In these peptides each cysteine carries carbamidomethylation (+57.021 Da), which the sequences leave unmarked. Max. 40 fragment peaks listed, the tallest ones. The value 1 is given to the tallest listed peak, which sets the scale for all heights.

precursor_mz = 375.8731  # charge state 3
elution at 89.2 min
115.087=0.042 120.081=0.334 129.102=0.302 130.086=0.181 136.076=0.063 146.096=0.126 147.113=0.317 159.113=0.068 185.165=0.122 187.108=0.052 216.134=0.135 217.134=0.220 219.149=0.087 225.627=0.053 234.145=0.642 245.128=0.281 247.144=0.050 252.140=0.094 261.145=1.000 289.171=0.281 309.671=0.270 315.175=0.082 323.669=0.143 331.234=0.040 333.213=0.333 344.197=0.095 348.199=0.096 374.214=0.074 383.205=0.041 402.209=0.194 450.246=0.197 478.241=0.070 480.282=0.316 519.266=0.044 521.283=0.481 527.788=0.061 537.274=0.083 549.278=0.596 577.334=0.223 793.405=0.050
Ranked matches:
* ASRSFPFVSK - 99%
Mods: none
Calculated mass: 1124.5978 Da
Mass error: -0.3 ppm
Bonds covered: 8 of 9
Taxon: Homo sapiens
Neutral mass: 1124.597 Da
Labelled peaks: 147.113 -> y1 | 234.145 -> y2 | 333.213 -> y3 | 480.282 -> y4 | 577.334 -> y5 | 289.171 -> y5^2 | 527.788 -> y9^2 | 315.175 -> b3 | 402.209 -> b4 | 549.278 -> b5 | 323.669 -> b6^2 | 793.405 -> b7 | 129.102 -> y1-H2O | 130.086 -> y1-NH3 | 216.134 -> y2-H2O | 374.214 -> a4 | 521.283 -> a5 | 159.113 -> VS-CO internal | 187.108 -> VS internal | 217.134 -> FP-CO internal | 219.149 -> FV-CO internal | 245.128 -> FP internal | 247.144 -> FV internal | 344.197 -> PFV internal | 478.241 -> SRSF internal | 120.081 -> immonium F

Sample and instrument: Biological source: Homo sapiens. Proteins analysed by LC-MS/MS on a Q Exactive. Sample details: method: Q Exactive, LC-MS/MS. Proteins were proteolysed with trypsin. Method used for fragmentation: HCD.